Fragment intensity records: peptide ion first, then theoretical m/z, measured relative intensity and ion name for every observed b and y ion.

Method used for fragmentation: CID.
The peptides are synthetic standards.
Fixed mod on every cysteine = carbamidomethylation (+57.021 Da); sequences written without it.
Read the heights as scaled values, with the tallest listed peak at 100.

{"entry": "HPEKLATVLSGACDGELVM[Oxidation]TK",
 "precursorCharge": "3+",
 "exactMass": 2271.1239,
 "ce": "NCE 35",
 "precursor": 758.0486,
 "MZ": [235.1190,248.1605,338.6925,364.1616,389.2163,395.1959,397.2098,438.7505,454.7233,492.2565,494.2643,495.2926,534.7386,538.8086,567.3193,570.2572,598.7679,602.8379,605.3406,607.3484,642.2839,676.3777,682.8532,698.8260,740.3666,748.3602,768.8774,777.4254,793.4124,798.8840,833.3987,834.4026,876.4938,889.9407,890.9446,908.4393,939.4749,954.9921,989.5778,1019.5134,1068.4700,1076.6099,1133.6313,1139.5071,1196.5286,1204.6685,1283.5607,1396.6447],
 "int": [7,8,3,1,5,43,6,7,1,6,27,22,15,20,13,3,8,18,7,24,24,11,34,11,100,7,6,6,30,4,24,6,7,40,25,31,88,7,12,11,62,7,4,13,30,6,24,6],
 "annotation": ["b2","y2","b6 2+","b3","b7 2+","y3","y7 2+","b8 2+","y8 2+","b4","y4","b9 2+","y9 2+","b10 2+","b11 2+","y10 2+","y11 2+","b12 2+","b5","y5","y12 2+","b6","b13 2+","y13 2+","b14 2+","y14 2+","b15 2+","b7","y7","y15 2+","b16 2+","y16 2+","b8","b17 2+","y17 2+","y8","b18 2+","y18 2+","b9","y19 2+","y9","b10","b11","y10","y11","b12","y12","y13"]}

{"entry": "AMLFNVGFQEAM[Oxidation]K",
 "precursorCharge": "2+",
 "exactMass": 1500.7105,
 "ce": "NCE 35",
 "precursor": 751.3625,
 "MZ": [294.1482,316.1689,365.1853,385.1811,463.2260,463.2374,494.2279,520.2475,577.2803,593.7817,622.2865,650.3237,676.3487,715.8440,733.3702,769.3549,826.3763,880.4386,925.4448,1008.4971,1039.4877,1137.5398,1186.5562,1208.5769,1299.6401,1355.6123],
 "int": [3,5,4,1,4,4,15,1,5,7,13,23,31,2,9,15,100,5,20,7,29,6,16,4,3,8],
 "annotation": ["y2","b3","y3","y6 2+","y8 2+","b4","y4","y9 2+","b5","y10 2+","y5","y11 2+","b6","y12 2+","b7","y6","y7","b8","y8","b9","y9","b10","y10","b11","y11","b12"]}

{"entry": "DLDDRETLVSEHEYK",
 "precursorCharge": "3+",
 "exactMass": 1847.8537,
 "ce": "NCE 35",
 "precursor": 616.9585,
 "MZ": [220.1130,229.1183,288.6425,308.1403,310.1761,344.1452,353.1638,396.6798,423.1854,439.2187,446.2140,459.1722,479.7274,502.7560,529.2617,553.2798,576.2776,637.2990,695.8517,705.3203,705.8284,744.3159,753.3652,770.3497,792.3522,810.8787,845.3635,851.8814,867.4207,891.4207,958.4476,1004.5048,1057.5160,1105.5524,1144.5481,1234.5950,1273.5907],
 "int": [1,6,6,1,22,6,4,10,9,12,25,13,17,24,19,45,40,16,24,29,34,27,39,100,89,91,34,30,26,36,43,3,12,7,2,1,2],
 "annotation": ["y3 2+","b2","y4 2+","b5 2+","y2","b3","y5 2+","y6 2+","b7 2+","y3","y7 2+","b4","b8 2+","y8 2+","b9 2+","y9 2+","y4","b11 2+","y11 2+","y5","b12 2+","b6","y12 2+","b13 2+","y6","y13 2+","b7","b14 2+","y14 2+","y7","b8","y8","b9","y9","b10","y10","b11"]}

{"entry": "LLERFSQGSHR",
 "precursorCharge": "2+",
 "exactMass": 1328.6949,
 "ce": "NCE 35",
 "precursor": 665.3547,
 "MZ": [227.1754,292.6486,312.1779,330.1974,336.1646,356.2180,399.2099,409.6988,456.2314,466.2534,487.7494,509.7694,512.3191,552.2707,578.2989,584.2899,608.8127,659.3875,671.3220,746.4196,818.3904,874.4781,931.4996,974.4915,1018.5316,1103.5341,1155.5906,1216.6182],
 "int": [5,1,7,1,1,2,5,2,19,1,80,1,17,11,14,13,18,4,14,6,43,13,9,2,25,1,100,1],
 "annotation": ["b2","y5 2+","y2","b5 2+","y6 2+","b3","y3","y7 2+","y4","b8 2+","y8 2+","b9 2+","b4","y9 2+","b10 2+","y5","y10 2+","b5","y6","b6","y7","b7","b8","y8","b9","y9","b10","y10"]}

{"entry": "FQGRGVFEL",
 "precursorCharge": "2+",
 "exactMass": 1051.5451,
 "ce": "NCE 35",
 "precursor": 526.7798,
 "MZ": [245.1321,261.1445,276.1343,323.1770,333.1557,360.7056,389.2163,396.7112,408.2129,453.2456,461.2325,489.2568,507.2813,546.2783,564.3028,645.3467,720.4039,777.4254,792.4152,905.4839,921.4577],
 "int": [1,6,22,1,1,1,1,6,14,11,100,4,1,1,1,35,2,62,42,2,14],
 "annotation": ["b4 2+","y2","b2","b6 2+","b3","y6 2+","y7 2+","b7 2+","y3","y8 2+","b8 2+","b4","y4","b5","y5","b6","y6","y7","b7","y8","b8"]}

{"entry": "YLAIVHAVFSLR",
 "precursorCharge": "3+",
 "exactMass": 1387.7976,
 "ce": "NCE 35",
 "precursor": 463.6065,
 "MZ": [175.1190,188.1212,277.1547,288.2030,311.1896,348.1918,349.2052,375.2350,384.7238,415.2376,434.2580,464.7718,507.7922,521.3138,522.3035,551.3082,556.8324,560.3442,607.8502,613.3744,621.3719,692.4090,697.4032,768.4403,829.4679,867.5087,928.5363],
 "int": [1,1,13,1,1,3,2,1,3,2,3,1,1,5,3,1,100,1,1,7,1,2,1,1,1,1,1],
 "annotation": ["y1","y3 2+","b2","y2","y5 2+","b3","b6 2+","y3","b7 2+","y7 2+","b8 2+","y8 2+","b9 2+","y9 2+","y4","b10 2+","y10 2+","b5","b11 2+","y11 2+","y5","y6","b6","b7","y7","b8","y8"]}

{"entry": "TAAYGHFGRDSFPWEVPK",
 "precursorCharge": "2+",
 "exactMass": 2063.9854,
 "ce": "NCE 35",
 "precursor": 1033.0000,
 "MZ": [343.2340,407.1925,464.2140,472.2766,481.2356,601.2729,630.8222,655.7993,658.3559,659.3329,704.3256,748.3413,755.4086,797.3653,801.3966,805.3628,829.9073,861.8866,902.4771,911.4208,911.4390,946.9576,959.9472,961.4639,982.4761,989.5091,1076.4908,1104.5360,1163.5228,1260.6372,1310.5913,1317.6586,1407.6440,1464.7271,1593.7234,1658.8074,1722.7660,1821.8344,1821.8707],
 "int": [2,1,1,2,1,4,1,1,1,3,4,4,16,9,2,1,3,82,12,100,100,6,7,6,2,20,15,2,3,1,48,5,2,5,4,1,14,25,25],
 "annotation": ["y3","b4","b5","y4","b9 2+","b6","y10 2+","b12 2+","y5","y11 2+","b13 2+","b7","y6","b14 2+","y13 2+","b8","y14 2+","b15 2+","y7","b16 2+","y15 2+","y16 2+","b17 2+","b9","y17 2+","y8","b10","y9","b11","y10","b12","y11","b13","y12","b14","y14","b15","b16","y15"]}

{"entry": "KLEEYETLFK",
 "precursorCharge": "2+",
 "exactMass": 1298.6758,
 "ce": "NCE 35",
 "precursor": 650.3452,
 "MZ": [242.1863,294.1812,371.2289,396.6924,400.7131,407.2653,447.2162,465.2344,500.2715,503.7582,508.3130,529.7557,577.2924,586.2977,637.3555,663.3348,792.3774,800.4189,893.4251,929.4615,1006.5092,1058.5040,1153.5775,1171.5881],
 "int": [6,19,7,1,1,5,1,1,6,1,28,1,1,3,12,3,15,32,8,37,38,100,29,93],
 "annotation": ["b2","y2","b3","b6 2+","y6 2+","y3","b7 2+","y7 2+","b4","b8 2+","y4","y8 2+","b9 2+","y9 2+","y5","b5","b6","y6","b7","y7","b8","y8","b9","y9"]}

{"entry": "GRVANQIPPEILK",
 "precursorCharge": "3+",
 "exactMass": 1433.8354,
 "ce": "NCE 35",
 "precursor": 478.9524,
 "MZ": [147.1128,157.1028,187.1441,214.1299,260.1969,300.1918,313.6721,348.7182,370.2141,373.2809,384.2354,405.2602,418.7405,467.2669,498.2783,502.3235,526.3110,531.7881,588.3302,599.3763,626.3369,689.4142,696.4291,739.4210,809.5131,836.4737,1062.5691],
 "int": [1,1,1,1,1,1,8,21,100,1,1,1,1,10,2,2,1,1,2,1,17,1,92,8,2,1,1],
 "annotation": ["y1","b3 2+","y3 2+","b2","y2","y5 2+","b6 2+","y6 2+","b7 2+","y3","b4","y7 2+","b8 2+","b9 2+","b5","y4","y9 2+","b10 2+","b11 2+","y5","b6","y12 2+","y6","b7","y7","b8","b10"]}